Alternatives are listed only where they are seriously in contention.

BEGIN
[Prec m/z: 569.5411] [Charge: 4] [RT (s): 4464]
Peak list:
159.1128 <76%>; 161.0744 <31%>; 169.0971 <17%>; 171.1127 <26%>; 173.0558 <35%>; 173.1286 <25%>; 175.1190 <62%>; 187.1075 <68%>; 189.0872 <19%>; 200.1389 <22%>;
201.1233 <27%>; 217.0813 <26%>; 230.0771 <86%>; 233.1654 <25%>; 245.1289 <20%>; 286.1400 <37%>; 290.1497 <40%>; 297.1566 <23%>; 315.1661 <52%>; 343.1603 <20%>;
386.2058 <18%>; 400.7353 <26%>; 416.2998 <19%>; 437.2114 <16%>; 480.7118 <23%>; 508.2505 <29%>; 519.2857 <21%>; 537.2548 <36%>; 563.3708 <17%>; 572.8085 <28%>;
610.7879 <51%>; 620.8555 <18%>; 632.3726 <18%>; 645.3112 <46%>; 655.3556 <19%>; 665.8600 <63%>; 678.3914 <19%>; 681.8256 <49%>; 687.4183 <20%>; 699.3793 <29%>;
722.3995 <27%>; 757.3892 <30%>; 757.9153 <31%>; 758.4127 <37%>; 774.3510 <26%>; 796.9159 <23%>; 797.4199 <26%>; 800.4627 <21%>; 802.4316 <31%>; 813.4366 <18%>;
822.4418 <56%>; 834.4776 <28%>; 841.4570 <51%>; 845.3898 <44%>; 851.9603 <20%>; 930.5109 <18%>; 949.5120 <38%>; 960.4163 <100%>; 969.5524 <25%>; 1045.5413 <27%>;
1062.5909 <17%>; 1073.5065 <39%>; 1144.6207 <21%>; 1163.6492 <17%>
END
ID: GMSENIEAISVVDKFLEHTR, 0.99
PTMs: none
Calculated monoisotopic mass: 2274.1314 Da
Intensity explained: 23%
Bonds covered: 10 of 19
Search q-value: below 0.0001
Source protein: Polyphosphate kinase (ppk1, A0A223V8H7)
Position in protein: 577-596
Observed mass: 2274.135 Da
Stretches of unproven order: G1-I6, S10-V11, L16-T19
Peaks accounted for: 665.8600 [y11++], 175.1190 [y1+], 822.4418 [y14++], 758.4127 [y13++ isotope], 161.0744 [a2+], 802.4316 [y6+], 757.9153 [y13++], 572.8085 [y9++], 1045.5413 [y8+], 722.3995 [y12++], 1144.6207 [y9+], 655.3556 [y5+], 930.5109 [y7+], 813.4366 [y14-H2O++]

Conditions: Organism of origin: Maribacter sp. MAR_2009_72. Sample details: strain: MAR_2009_72 (DSM 29384); material: cells; medium: HaHa_100V with 0.3 g/L casamino acids; treatment: galactose; dose: 2 g/L; time: harvest at OD600 0.25. Protease used: trypsin. How were the spectra acquired? On Q Exactive HF, using HCD.